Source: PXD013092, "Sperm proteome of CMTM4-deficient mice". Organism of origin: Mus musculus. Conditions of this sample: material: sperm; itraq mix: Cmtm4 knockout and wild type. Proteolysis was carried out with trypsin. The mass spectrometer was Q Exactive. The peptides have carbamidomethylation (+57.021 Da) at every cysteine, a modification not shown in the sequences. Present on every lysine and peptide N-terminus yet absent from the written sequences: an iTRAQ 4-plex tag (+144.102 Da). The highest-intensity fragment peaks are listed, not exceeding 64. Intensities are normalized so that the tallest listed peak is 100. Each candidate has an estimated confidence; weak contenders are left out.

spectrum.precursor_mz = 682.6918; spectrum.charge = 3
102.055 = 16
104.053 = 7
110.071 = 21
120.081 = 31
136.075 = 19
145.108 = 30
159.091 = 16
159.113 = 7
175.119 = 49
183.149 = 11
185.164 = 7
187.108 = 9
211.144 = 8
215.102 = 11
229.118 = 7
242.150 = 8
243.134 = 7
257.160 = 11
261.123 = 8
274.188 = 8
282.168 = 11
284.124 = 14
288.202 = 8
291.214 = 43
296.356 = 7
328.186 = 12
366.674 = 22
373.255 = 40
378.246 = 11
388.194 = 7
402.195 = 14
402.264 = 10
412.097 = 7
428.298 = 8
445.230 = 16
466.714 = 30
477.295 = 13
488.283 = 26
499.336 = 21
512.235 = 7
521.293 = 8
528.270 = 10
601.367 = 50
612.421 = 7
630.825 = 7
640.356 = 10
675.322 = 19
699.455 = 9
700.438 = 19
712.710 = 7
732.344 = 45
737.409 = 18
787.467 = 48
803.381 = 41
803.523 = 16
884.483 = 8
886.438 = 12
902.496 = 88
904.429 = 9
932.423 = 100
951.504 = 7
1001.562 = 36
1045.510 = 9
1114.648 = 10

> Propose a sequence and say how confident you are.
  HYTEGAELVDSVLDVVR	99%

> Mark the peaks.
y1 = 175.119 | y2 = 274.188 | y3 = 373.255 | y4 = 488.283 | y5 = 601.367 | y6 = 700.438 | y7 = 787.467 | y8 = 902.496 | y9 = 1001.562 | y10 = 1114.648 | b1 = 282.168 | b2 = 445.230 | b4 = 675.322 | b5 = 732.344 | b5(2+) = 366.674 | b6 = 803.381 | b6(2+) = 402.195 | b7 = 932.423 | b7(2+) = 466.714 | b8 = 1045.510 | y2-17 = 257.160 | y8-18 = 884.483 | b3-18 = 528.270 | a7 = 904.429 | internal-SV-28 = 159.113 | internal-SV = 187.108 | internal-VD = 215.102 | internal-LD = 229.118 | internal-EL = 243.134 | internal-LVD = 328.186 | immonium E = 102.055 | immonium H = 110.071 | immonium Y = 136.075 | cleaved tag = 145.108

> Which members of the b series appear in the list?
b1, b2, b4, b5, b6, b7 and b8.

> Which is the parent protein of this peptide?
Tubulin beta-3 chain (Tubb3, Q9ERD7), residues 105 to 121; number of other genes with the same peptide: 5.

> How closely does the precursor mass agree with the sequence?
The calculated m/z is 682.6923, so the error is -0.8 ppm.

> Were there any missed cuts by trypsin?
No.